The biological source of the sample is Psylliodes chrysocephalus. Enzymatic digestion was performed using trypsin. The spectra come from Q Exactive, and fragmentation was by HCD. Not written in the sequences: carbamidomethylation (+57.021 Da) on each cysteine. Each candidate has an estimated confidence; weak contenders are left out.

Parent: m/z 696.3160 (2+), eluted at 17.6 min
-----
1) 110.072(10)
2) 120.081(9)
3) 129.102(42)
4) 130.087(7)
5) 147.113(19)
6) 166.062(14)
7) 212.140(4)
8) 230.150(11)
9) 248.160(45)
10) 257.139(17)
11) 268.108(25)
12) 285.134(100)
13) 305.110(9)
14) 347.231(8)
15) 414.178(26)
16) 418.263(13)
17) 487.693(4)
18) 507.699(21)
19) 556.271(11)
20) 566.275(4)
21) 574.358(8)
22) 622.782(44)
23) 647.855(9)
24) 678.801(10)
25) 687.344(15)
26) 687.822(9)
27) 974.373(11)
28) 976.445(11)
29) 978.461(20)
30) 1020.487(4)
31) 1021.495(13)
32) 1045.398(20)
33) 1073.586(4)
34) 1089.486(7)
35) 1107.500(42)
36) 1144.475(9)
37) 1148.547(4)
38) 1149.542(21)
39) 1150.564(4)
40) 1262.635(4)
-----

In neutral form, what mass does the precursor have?
Neutral mass: 1390.617 Da; formula: (m/z − 1.00728) × 2.

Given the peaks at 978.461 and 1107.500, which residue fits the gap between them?
The separation is 129.039, consistent with glutamate (E) at residue mass 129.043.

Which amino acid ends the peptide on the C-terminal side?
K = lysine.

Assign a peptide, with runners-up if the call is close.
FHECEDGVAVTK [99%]

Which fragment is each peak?
147.113  y1
248.160  y2
347.231  y3
418.263  y4
574.358  y6
978.461  y9
1107.500  y10
622.782  y11(2+)
285.134  b2
414.178  b3
974.373  b8
487.693  b8(2+)
1045.398  b9
1144.475  b10
129.102  y1-H2O
130.087  y1-NH3
230.150  y2-H2O
1089.486  y10-H2O
257.139  a2
110.072  immonium H
120.081  immonium F

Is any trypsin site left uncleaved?
There are none.

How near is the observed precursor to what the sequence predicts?
Calculation gives m/z 696.3166, hence an error of -0.9 ppm.